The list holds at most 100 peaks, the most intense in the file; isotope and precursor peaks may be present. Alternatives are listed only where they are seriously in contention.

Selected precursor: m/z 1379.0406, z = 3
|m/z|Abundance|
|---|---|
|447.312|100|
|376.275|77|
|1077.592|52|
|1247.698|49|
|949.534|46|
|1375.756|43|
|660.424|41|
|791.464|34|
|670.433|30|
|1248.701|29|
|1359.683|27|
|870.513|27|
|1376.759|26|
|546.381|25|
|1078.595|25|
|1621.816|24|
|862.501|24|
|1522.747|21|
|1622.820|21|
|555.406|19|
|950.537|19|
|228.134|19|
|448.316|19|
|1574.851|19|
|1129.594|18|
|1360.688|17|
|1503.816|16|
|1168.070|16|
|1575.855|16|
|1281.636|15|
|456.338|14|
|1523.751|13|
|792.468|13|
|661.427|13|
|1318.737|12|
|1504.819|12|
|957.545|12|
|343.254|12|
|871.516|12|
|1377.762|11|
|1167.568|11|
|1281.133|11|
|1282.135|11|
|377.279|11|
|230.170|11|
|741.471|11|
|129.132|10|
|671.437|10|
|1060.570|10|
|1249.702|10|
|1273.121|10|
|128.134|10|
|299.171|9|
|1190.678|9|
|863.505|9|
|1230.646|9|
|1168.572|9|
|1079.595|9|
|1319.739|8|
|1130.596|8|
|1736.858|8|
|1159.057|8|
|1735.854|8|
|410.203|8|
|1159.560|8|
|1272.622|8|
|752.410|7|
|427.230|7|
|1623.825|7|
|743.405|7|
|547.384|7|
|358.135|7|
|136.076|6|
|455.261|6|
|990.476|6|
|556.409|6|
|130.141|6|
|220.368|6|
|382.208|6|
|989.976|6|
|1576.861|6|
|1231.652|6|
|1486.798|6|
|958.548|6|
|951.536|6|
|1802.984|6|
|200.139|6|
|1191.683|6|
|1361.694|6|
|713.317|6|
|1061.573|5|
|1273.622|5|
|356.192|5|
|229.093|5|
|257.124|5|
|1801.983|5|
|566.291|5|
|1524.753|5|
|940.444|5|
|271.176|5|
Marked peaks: 447.312 (y2); 376.275 (y1); 1077.592 (y8); 1247.698 (y10); 949.534 (y7); 1375.756 (y12); 660.424 (y4); 791.464 (y5); 670.433 (b4); 1248.701 (y10 iso1); 1359.683 (b11); 870.513 (b6); 1376.759 (y12 iso1); 546.381 (y3); 1078.595 (y8 iso1); 1621.816 (b13); 862.501 (y6); 1522.747 (b12); 1622.820 (b13 iso1); 555.406 (b3); 950.537 (y7 iso1); 228.134 (NL internal); 448.316 (y2 iso1); 1574.851 (y14); 1129.594 (b9); 1360.688 (b11 iso1); 1503.816 (y13); 1575.855 (y14 iso1); 456.338 (b2); 1523.751 (b12 iso1); 792.468 (y5 iso1); 661.427 (y4 iso1); 1318.737 (y11); 1504.819 (y13 iso1); 957.545 (b7); 343.254 (b1); 871.516 (b6 iso1); 1377.762 (y12 iso2); 377.279 (y1 iso1); 230.170 (tag ion); 741.471 (b5); 129.132 (reporter ion); 671.437 (b4 iso1); 1060.570 (y8-17); 1249.702 (y10 iso2); 128.134 (reporter ion); 299.171 (NLA internal); 1190.678 (y9); 863.505 (y6 iso1); 1230.646 (b10); 1079.595 (y8 iso2); 1319.739 (y11 iso1); 1130.596 (b9 iso1); 1736.858 (b14 iso1); 1735.854 (b14); 752.410 (y13^2); 427.230 (NLAQ internal); 1623.825 (b13 iso2); 743.405 (y13-18^2); 547.384 (y3 iso1); 358.135 (NNE internal); 136.076 (immonium Y); 455.261 (NLNL internal); 556.409 (b3 iso1); 130.141 (reporter ion); 1576.861 (y14 iso2); 1231.652 (b10 iso1); 1486.798 (y13-17); 958.548 (b7 iso1); 951.536 (y7 iso2); 1802.984 (y16 iso1); 200.139 (NL-28 internal); 1191.683 (y9 iso1); 1361.694 (b11 iso2); 1061.573 (y8-17 iso1); 356.192 (QNL internal); 229.093 (NN internal); 257.124 (AQG internal); 1801.983 (y16); 1524.753 (b12 iso2)
Possible identities: {"[+229.1629]-LLVDAESGDTEYVNNEQNLNLAQGAGIQSAMNVAK[+229.1629]": 0.99}
Calculated mass: 4134.0945 Da
Share of listed intensity explained: 89%
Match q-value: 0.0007
Protein's organism: Oceanidesulfovibrio marinus
Observed mass: 4134.100 Da
Cleavage: one end was not made by the enzyme

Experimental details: Taxon: Oceanidesulfovibrio marinus. Sample details: run type: fraction series; strain: CS1; material: cells. Proteolytic enzyme: trypsin. Instrument used: Q Exactive Plus. Fragmentation used: HCD.